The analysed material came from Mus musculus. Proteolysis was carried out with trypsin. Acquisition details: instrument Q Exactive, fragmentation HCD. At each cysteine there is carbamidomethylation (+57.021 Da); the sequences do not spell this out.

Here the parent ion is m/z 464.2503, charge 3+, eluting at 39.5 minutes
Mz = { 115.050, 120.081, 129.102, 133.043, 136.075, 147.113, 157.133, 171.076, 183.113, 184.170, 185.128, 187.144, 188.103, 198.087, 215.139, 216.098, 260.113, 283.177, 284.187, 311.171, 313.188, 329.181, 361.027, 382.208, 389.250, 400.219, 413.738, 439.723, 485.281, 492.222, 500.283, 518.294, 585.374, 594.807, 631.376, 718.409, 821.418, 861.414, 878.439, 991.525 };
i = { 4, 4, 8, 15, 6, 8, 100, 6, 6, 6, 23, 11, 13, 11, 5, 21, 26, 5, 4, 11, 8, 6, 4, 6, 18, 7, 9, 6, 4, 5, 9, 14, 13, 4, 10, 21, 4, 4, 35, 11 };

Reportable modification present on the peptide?
Yes, it is modified: a diglycine remnant of ubiquitin on K10.

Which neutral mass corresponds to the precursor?
1389.729 Da, where the mass equals 3 times (m/z − 1.00728).

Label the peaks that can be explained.
147.113	y1+
389.250	y2+
518.294	y3+
631.376	y4+
718.409	y5+
878.439	y6+
439.723	y6++
991.525	y7+
185.128	b2+
400.219	b4+
129.102	y1-H2O+
500.283	y3-H2O+
861.414	y6-NH3+
594.807	y9-H2O++
382.208	b4-H2O+
157.133	a2+
187.144	int TI-CO
188.103	int NT-CO
198.087	int NT-H2O
215.139	int TI
216.098	int NT
311.171	int INT-H2O
329.181	int INT
133.043	imm(C(cam))

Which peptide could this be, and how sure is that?
AINTICSLEK[GG]K
Certainty: near certain, 99%

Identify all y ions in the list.
y1, y2, y3, y4, y5, y6 and y7.